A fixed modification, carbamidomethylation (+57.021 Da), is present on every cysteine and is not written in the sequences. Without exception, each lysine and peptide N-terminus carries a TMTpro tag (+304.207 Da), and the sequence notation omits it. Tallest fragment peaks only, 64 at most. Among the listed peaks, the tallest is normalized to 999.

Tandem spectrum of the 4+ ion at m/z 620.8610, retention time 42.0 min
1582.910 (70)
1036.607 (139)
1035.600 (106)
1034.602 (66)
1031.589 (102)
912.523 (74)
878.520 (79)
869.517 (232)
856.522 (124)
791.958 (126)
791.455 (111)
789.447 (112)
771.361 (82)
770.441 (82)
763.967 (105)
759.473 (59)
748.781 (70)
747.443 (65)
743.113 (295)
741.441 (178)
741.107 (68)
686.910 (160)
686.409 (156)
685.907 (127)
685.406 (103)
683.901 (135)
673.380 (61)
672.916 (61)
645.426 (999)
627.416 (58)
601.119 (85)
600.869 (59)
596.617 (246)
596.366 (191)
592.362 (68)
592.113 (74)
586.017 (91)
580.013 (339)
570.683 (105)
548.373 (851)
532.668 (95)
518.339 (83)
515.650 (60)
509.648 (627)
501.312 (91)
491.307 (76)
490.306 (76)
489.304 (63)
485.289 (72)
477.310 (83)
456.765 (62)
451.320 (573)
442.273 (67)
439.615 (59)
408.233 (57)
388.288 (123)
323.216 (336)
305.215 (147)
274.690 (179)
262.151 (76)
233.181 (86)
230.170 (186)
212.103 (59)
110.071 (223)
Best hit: GRPPAEKLS[Phospho]PNPPK - confident
PTMs: phosphorylation on S9
Formula: C90[13C]21H186N23[15N]6O31P
Theoretical neutral mass: 2479.4134 Da
Error: +0.6 ppm
Intensity explained: 46%
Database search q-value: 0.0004
Measured neutral mass: 2479.415 Da
Order not shown by the fragments: G1-R2, P3-E6, L8-S9
What each peak is: 212.103 [int PN] | 274.690 [y2++] | 305.215 [whole tag] | 323.216 [y3++] | 451.320 [y1] | 456.765 [b6++] | 501.312 [b2-NH3] | 518.339 [b2] | 548.373 [y2] | 596.366 [precursor-H3PO4++++] | 596.617 [precursor-H3PO4++++ isotope] | 627.416 [y3-H2O] | 645.426 [y3] | 672.916 [b7++] | 759.473 [y4] | 763.967 [b9-H3PO4++] | 856.522 [y5] | 869.517 [b11-H3PO4++] | 912.523 [b6]

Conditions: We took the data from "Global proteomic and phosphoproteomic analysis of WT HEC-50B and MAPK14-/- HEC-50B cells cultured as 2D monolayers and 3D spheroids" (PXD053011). The sample under study is from Homo sapiens. Experimental condition: strain: HEC-50B; material: cells; time: 12 days culture; extract: phosphopeptides (Fe-NTA enrichment); mixed conditions: wild type and MAPK14 knockout, 2D monolayer and 3D spheroid; fraction: 2. Protein digestion was performed with trypsin. These are HCD spectra acquired on Orbitrap Exploris 480.